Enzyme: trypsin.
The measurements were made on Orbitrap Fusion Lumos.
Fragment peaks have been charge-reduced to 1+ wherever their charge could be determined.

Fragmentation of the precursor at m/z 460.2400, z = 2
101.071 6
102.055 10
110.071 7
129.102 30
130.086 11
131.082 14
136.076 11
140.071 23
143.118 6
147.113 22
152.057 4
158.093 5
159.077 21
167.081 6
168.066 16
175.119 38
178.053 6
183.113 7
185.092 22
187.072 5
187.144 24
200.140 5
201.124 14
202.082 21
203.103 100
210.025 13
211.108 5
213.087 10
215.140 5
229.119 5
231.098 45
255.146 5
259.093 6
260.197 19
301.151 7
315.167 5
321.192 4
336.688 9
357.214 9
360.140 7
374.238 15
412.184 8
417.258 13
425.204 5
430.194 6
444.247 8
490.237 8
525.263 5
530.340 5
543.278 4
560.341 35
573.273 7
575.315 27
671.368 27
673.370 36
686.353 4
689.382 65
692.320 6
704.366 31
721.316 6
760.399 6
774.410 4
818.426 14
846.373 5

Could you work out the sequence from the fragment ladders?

The neutral mass calculated from the precursor m/z 460.2400 and charge 2+ is 918.465 Da.

y-ion series, C-terminus onward, starting at 19.018 (water plus a proton):
y1 147.113: +128.095 = K
y2 260.197: +113.084 = L/I
y3 374.238: +114.041 = N
y5 560.341: +186.103 = a gap consistent with S + V
y6 689.382: +129.041 = E
y7 818.426: +129.044 = E
Interval from the last y ion to the full peptide (MH+): 101.05 = T

b ladder, read from the N-terminal end, beginning with a proton (1.007):
b2 231.098: +230.091 = a gap consistent with E + T, or M + V
b3 360.140: +129.042 = E

What the steps support is TEE<gap 186.103>NLK; they leave the rest open. Any L could be I.

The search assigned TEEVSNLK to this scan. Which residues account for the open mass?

186.103: VS, 186.100 by calculation
Its calculated mass is 918.466 Da, and the precursor gives 918.465.

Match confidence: 99%
Marked peaks: 102.06 -> E immonium | 129.10 -> y1-H2O | 130.09 -> y1-NH3 | 147.11 -> y1 | 201.12 -> internal EV-CO | 202.08 -> internal SN | 203.10 -> a2 | 211.11 -> internal EV-H2O | 213.09 -> b2-H2O | 229.12 -> internal EV | 231.10 -> b2 | 259.09 -> internal EE | 260.20 -> y2 | 301.15 -> internal VSN | 315.17 -> internal SNL | 357.21 -> y3-NH3 | 360.14 -> b3 | 374.24 -> y3 | 430.19 -> internal EVSN | 444.25 -> y4-NH3 | 560.34 -> y5 | 671.37 -> y6-H2O | 689.38 -> y6 | 818.43 -> y7